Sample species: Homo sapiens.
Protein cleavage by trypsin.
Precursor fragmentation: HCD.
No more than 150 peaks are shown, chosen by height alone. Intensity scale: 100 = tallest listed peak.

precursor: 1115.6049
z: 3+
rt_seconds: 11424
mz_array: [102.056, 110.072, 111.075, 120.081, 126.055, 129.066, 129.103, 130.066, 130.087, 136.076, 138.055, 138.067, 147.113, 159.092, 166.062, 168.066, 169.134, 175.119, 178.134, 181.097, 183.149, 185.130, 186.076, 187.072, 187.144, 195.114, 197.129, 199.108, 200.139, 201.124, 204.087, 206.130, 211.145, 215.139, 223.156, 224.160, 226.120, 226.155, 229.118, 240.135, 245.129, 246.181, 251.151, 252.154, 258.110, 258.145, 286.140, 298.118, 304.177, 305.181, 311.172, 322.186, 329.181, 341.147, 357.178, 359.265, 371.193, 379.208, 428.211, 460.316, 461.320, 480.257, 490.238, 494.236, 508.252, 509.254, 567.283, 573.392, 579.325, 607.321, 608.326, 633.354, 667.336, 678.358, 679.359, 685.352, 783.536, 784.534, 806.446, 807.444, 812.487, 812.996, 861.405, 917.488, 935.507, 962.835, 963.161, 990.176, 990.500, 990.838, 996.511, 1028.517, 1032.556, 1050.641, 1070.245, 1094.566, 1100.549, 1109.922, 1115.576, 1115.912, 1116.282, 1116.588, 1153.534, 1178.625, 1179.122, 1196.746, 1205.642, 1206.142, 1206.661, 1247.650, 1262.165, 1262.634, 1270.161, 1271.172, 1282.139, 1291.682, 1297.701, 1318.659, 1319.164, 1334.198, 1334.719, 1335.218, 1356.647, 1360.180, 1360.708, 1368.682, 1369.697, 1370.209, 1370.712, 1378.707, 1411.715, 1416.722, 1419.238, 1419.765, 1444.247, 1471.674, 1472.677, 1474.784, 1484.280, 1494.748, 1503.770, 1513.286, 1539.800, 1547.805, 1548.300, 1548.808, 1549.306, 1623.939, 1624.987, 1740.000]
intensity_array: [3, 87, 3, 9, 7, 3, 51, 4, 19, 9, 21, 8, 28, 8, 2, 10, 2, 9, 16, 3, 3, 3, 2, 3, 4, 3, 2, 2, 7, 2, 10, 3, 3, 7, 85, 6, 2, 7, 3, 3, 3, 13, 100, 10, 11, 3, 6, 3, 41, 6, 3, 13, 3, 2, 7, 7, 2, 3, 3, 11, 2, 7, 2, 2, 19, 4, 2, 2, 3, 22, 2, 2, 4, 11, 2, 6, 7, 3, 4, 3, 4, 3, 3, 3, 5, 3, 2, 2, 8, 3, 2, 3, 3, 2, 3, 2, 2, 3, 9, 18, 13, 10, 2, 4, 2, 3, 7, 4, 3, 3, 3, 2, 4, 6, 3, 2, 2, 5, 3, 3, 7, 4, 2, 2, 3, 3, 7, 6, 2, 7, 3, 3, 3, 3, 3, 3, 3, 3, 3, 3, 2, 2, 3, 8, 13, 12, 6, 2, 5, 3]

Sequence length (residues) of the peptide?
29 residues.

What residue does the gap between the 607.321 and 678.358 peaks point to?
The gap comes to 71.037. The residue that fits is alanine (A), residue mass 71.037.

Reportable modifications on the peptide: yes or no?
No modifications to list.

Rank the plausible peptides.
HLAGEVAKEWQELDDAEKVQREPLLTLVK
Match probability: 99%
Runners-up: none

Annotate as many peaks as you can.
  251.151 b2
  110.072 H immonium
  223.156 a2
  129.103 y1-H2O
  304.177 b3-H2O
  147.113 y1
  607.321 b6
  508.252 b5
  130.087 y1-NH3
  1548.300 y27^2+ M+1
  246.181 y2
  322.186 b3
  1548.808 y27^2+ M+2
  678.358 b7
  460.316 y4
  258.110 int. QE
  252.154 b2 M+1
  159.092 W immonium
  1547.805 y27^2+
  359.265 y3
  1205.642 y20^2+
  357.178 int. AGEV
  783.536 y7
  480.257 a5
  215.139 int. LT
  200.139 int. AK
  286.140 int. GEV
  305.181 b3-H2O M+1
  224.160 a2 M+1
  1549.306 y27^2+ M+3
  935.507 b9
  509.254 b5 M+1
  1270.161 y21^2+
  187.144 int. LT-CO
  806.446 b8
  812.487 y14^2+
  1206.142 y20^2+ M+1
  1360.708 y23-H2O^2+
  379.208 b4
  102.056 E immonium
  129.066 int. AG
  183.149 int. PL-CO
  917.488 b9-H2O
  229.118 int. EV
  187.072 int. GE
  329.181 int. AKE
  861.405 b15^2+
  1474.784 y25-H2O^2+
  111.075 H immonium M+1
  1109.922 p-NH3^3+
  1334.198 y22^2+
  579.325 a6
  311.172 int. AKE-H2O
  258.145 int. KE
  185.130 int. LA
  240.135 int. KE-H2O
  211.145 int. PL
  807.444 b8 M+1
  784.534 y7 M+1
  1196.746 y10
  679.359 b7 M+1
  573.392 y5
  461.320 y4 M+1
  1503.770 y26-NH3^2+
  608.326 b6 M+1
  371.193 int. QEL
  201.124 int. EV-CO
  197.129 int. LT-H2O
  490.238 b5-H2O

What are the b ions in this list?
b2, b3, b4, b5, b6, b7, b8, b9 and b15.

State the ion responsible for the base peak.
The identity of the m/z 251.151 peak is b2: the first 2 residues (HL), charge 1+.